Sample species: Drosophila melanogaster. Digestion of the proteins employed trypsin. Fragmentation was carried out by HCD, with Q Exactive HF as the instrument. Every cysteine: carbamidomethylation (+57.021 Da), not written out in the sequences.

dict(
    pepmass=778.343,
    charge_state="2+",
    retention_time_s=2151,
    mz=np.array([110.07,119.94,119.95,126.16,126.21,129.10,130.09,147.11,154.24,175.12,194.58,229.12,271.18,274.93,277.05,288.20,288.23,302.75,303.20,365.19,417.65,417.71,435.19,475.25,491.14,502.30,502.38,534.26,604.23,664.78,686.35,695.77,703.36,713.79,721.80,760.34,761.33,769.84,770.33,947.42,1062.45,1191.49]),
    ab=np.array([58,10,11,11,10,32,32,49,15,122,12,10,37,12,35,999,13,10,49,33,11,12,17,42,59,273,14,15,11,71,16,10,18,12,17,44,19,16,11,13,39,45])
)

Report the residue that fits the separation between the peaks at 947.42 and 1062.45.
The interval measures 115.03 and matches aspartate (D), residue mass 115.03.

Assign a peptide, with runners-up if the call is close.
{"INHEDEDLDGDGVK": "90%"}

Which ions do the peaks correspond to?
147.11 -> y1, 303.20 -> y3, 475.25 -> y5, 703.36 -> y7, 947.42 -> y9, 1062.45 -> y10, 1191.49 -> y11, 664.78 -> y12^2, 721.80 -> y13^2, 365.19 -> b3, 129.10 -> y1-H2O, 130.09 -> y1-NH3, 769.84 -> parent-NH3^2, 110.07 -> Imm-H

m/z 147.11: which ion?
At m/z 147.11 the ion is y1, which denotes the last residue (K), charge 1+.

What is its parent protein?
RE20510p (tmn, Q8I0D4), residues 227 to 240; the same sequence is also encoded elsewhere (other genes: 1).

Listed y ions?
y1, y3, y5, y7, y9, y10, y11, y12 and y13.

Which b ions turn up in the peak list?
b3.